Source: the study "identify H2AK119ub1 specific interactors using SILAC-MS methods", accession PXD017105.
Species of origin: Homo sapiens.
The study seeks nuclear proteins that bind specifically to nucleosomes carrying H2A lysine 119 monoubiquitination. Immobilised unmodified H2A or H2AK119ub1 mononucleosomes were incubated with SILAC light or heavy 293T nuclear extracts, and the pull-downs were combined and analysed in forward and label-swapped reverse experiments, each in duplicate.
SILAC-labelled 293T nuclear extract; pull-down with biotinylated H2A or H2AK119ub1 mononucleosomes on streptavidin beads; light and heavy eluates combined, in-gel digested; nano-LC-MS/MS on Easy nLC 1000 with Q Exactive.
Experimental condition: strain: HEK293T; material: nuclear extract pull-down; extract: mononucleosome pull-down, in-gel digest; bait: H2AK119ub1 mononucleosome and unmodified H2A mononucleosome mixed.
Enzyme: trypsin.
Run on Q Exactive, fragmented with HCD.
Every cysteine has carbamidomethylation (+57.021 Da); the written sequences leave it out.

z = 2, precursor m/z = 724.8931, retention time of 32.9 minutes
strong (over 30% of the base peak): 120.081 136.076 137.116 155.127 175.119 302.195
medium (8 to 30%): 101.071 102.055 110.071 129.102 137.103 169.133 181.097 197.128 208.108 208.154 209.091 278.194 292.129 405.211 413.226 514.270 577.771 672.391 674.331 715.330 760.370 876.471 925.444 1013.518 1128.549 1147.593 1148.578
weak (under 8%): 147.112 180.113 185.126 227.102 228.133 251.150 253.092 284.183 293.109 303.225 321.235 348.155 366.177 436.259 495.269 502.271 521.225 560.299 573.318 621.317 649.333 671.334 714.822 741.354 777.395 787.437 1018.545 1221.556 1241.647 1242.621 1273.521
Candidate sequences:
#1 AK[Label:13C(6)15N(2)]LDHVQFAEFK[Label:13C(6)15N(2)] 90%
Precursor error: -5.4 ppm; Bond coverage: 10 of 11; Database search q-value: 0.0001; Taxon: Homo sapiens; Measured neutral mass: 1447.772 Da; Stretches of unproven order: A1-K2
Fragment annotation: y1 = 155.127, y2 = 302.195, y4 = 502.271, y5 = 649.333, y6 = 777.395, y7 = 876.471, y8 = 1013.518, y9 = 1128.549, y10 = 1241.647, y10++ = 621.317, b2 = 208.154, b3 = 321.235, b4 = 436.259, b5 = 573.318, b6 = 672.391, b9 = 1018.545, b10 = 1147.593, y1-H2O = 137.116, y2-H2O = 284.183, y3-H2O = 413.226, y6-NH3 = 760.370, b3-H2O = 303.225, int(FAE) = 348.155, int(LDH) = 366.177, imm(Q) = 101.071, imm(E) = 102.055, imm(H) = 110.071, imm(F) = 120.081